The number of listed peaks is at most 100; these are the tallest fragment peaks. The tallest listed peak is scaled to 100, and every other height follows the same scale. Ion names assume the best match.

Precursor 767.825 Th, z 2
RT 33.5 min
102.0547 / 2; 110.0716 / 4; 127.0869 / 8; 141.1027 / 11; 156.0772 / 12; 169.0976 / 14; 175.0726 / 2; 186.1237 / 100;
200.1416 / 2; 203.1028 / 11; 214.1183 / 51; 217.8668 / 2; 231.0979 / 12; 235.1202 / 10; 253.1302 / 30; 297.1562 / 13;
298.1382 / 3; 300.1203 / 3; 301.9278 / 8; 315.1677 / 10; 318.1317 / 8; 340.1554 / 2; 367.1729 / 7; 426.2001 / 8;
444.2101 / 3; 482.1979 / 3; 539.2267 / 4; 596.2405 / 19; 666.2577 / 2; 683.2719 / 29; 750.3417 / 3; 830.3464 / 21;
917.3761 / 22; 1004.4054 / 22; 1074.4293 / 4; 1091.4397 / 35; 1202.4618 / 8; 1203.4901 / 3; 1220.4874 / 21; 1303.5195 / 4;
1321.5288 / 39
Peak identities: 156.08 (y1), 253.13 (y2), 367.17 (y3), 482.20 (y4), 539.23 (y5), 596.24 (y6), 683.27 (y7), 830.35 (y8), 917.38 (y9), 1004.41 (y10), 1091.44 (y11), 1220.49 (y12), 1321.53 (y13), 214.12 (b2), 315.17 (b3), 444.21 (b4), 235.12 (y2-H2O), 666.26 (y7-NH3), 1074.43 (y11-NH3), 1202.46 (y12-H2O), 1303.52 (y13-H2O), 297.16 (b3-H2O), 298.14 (b3-NH3), 426.20 (b4-H2O), 186.12 (a2), 175.07 (internal-SS), 203.10 (internal-TE-CO), 231.10 (internal-TE), 300.12 (internal-TES-H2O), 318.13 (internal-TES), 102.05 (imm. E), 110.07 (imm. H)
Call: NVTESSSFSGGDNPH
Match confidence: almost certain
Mods: none
Matched intensity: 91%
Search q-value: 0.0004
Organism: Mus musculus
Specificity: one end was not made by the enzyme

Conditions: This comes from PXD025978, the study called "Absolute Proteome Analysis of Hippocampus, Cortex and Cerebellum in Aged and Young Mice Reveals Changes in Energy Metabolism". Species: Mus musculus. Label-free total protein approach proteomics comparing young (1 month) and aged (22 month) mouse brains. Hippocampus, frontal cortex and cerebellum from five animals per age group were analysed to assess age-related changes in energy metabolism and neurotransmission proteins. Experimental condition: strain: C57BL/10J; extract: SDS lysate, MED FASP LysC and trypsin digest. The digesting enzyme was trypsin. Which instrument and fragmentation? Q Exactive HF and HCD.